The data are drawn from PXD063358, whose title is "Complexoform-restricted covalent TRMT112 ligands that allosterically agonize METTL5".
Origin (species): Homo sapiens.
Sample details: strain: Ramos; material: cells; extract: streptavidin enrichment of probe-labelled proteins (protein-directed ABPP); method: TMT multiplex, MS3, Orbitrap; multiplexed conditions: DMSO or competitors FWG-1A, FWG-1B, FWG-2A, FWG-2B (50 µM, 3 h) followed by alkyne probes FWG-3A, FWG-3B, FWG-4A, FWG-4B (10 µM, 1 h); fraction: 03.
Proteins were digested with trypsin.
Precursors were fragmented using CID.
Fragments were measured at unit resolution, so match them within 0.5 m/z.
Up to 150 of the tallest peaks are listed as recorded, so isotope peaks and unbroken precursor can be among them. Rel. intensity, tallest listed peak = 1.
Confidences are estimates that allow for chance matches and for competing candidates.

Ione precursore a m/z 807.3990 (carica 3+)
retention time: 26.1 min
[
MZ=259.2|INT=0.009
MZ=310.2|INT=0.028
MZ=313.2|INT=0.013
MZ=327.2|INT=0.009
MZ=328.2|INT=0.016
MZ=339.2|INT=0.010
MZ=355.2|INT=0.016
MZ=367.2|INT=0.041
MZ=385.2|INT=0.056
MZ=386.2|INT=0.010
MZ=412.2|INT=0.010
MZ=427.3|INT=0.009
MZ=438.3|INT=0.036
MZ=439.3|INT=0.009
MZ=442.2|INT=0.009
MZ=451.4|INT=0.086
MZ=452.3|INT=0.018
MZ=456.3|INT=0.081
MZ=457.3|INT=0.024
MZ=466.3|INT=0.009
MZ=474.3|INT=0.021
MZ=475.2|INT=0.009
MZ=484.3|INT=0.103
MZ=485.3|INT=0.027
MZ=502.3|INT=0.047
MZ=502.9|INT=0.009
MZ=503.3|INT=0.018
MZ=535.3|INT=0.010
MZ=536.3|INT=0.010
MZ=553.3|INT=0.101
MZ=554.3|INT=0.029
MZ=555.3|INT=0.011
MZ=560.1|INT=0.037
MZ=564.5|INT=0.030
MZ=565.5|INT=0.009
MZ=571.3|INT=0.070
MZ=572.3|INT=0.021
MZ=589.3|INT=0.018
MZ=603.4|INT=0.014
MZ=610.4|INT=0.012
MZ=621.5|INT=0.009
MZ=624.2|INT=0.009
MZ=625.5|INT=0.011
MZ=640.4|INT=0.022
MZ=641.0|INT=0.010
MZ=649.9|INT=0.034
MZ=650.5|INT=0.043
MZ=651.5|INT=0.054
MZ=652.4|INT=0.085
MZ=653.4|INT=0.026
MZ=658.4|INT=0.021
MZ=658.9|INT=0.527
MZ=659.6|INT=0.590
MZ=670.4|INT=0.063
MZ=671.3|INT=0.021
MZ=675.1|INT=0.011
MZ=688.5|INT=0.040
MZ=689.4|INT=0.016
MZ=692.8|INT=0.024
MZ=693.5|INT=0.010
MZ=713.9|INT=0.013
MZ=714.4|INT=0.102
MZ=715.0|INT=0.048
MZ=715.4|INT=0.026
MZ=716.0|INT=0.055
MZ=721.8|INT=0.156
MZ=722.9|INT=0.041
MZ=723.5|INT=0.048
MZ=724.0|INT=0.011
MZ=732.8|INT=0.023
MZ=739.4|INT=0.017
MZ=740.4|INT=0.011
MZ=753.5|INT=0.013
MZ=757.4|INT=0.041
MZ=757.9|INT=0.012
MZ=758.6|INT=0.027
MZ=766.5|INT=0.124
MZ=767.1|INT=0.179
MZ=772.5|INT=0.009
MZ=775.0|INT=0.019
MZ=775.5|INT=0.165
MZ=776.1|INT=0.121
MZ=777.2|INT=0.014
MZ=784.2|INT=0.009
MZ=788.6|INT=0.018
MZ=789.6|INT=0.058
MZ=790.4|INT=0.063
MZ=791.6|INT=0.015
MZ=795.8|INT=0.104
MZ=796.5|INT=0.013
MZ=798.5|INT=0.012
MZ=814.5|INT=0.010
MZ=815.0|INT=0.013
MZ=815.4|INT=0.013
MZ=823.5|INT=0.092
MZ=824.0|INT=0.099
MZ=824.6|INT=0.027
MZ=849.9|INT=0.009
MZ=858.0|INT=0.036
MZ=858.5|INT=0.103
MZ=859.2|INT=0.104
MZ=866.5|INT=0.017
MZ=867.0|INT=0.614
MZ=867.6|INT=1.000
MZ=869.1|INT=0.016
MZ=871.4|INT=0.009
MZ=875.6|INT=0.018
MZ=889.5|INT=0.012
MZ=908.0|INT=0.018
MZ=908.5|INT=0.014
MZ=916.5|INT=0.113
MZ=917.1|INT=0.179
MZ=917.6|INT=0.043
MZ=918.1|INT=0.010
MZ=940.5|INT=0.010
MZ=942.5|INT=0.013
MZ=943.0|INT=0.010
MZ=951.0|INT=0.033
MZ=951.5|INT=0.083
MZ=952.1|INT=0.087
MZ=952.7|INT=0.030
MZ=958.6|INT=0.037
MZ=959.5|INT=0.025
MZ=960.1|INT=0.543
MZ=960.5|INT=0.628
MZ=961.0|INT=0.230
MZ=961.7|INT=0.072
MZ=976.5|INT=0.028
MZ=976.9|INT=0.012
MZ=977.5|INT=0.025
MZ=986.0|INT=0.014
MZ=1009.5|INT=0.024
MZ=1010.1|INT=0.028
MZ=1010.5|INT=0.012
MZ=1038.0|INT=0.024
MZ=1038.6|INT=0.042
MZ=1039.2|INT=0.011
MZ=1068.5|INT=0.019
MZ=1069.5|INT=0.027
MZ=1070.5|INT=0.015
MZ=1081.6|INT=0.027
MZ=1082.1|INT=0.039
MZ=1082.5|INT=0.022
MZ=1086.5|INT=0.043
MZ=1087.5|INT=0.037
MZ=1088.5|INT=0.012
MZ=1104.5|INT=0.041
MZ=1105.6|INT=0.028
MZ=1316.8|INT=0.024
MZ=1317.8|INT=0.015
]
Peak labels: 451.4 [y(1) +K(tmtpro)], 564.5 [y(2) +I], 651.5 [y(3) +S], 1316.8 [y(9)], 658.9 [y(9)^2], 766.5 [y(11)^2 +SQ], 823.5 [y(12)^2 +N], 867.0 [y(13)^2 +S], 916.5 [y(14)^2 +V], 960.1 [y(15)^2 +S], 1009.5 [y(16)^2 +V], 1038.0 [y(17)^2 +G], 1081.6 [y(18)^2 +S], 721.8 [y(18)^3], 502.3 [b(5)], 688.5 [b(7) +SV], 775.5 [b(8) +S], 1104.5 [b(11) +NSQ], 385.2 [b(4)-18], 484.3 [b(5)-18], 571.3 [b(6)-18], 670.4 [b(7)-18], 858.5 [y(5)-17 or y(13)-17^2], 386.2 [b(4)-18+i], 452.3 [y(1)+i], 485.3 [b(5)-18+i], 565.5 [y(2)+i], 572.3 [b(6)-18+i], 671.3 [b(7)-18+i], 689.4 [b(7)+i], 1105.6 [b(11)+i], 1317.8 [y(9)+i]
Call: EESGVSVSNSQPTNESHSIK(tmtpro)
Match confidence: secure, 99%
Molecular formula: C93[13C]7H163N27[15N]2O40
Monoisotopic mass: 2419.1788 Da
Precursor error: -1.5 ppm
Matched intensity: 36%
Bonds covered: 12 of 19
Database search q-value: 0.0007
Protein: Equilibrative nucleoside transporter 1 (SLC29A1, Q99808)
Protein positions: 264-283
Taxon: Homo sapiens